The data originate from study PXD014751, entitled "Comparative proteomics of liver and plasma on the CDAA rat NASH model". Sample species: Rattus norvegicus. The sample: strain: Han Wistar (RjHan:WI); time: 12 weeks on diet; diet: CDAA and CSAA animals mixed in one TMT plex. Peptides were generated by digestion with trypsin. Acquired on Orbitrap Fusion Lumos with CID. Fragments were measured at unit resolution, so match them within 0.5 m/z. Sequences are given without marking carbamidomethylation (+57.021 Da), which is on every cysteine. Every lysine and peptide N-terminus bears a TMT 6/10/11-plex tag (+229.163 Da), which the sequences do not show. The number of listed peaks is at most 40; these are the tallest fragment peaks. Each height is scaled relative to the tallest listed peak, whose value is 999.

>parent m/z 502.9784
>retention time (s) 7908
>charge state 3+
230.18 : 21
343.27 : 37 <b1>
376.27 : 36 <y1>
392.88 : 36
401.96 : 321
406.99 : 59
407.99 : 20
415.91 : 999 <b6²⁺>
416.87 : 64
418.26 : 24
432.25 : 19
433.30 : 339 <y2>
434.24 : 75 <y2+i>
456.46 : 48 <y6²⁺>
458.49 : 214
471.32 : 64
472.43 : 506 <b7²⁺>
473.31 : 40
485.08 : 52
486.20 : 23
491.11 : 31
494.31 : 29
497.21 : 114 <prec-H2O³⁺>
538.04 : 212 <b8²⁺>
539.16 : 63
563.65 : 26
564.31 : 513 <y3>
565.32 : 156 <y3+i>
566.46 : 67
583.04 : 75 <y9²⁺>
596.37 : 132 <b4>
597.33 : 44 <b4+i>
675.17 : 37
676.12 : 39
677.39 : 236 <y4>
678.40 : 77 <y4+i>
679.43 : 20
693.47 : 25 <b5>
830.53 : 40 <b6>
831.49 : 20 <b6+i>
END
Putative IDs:
1) LPVGPHIMGK, probability 99%
Modified residues: only the fixed ones
Chemical formula: C64[13C]8H121N15[15N]2O15S
Monoisotopic mass: 1505.9158 Da
Precursor error: -1.6 ppm
Intensity explained: 74%
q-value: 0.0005
Species: Rattus norvegicus
Cleavage: one end was not made by the enzyme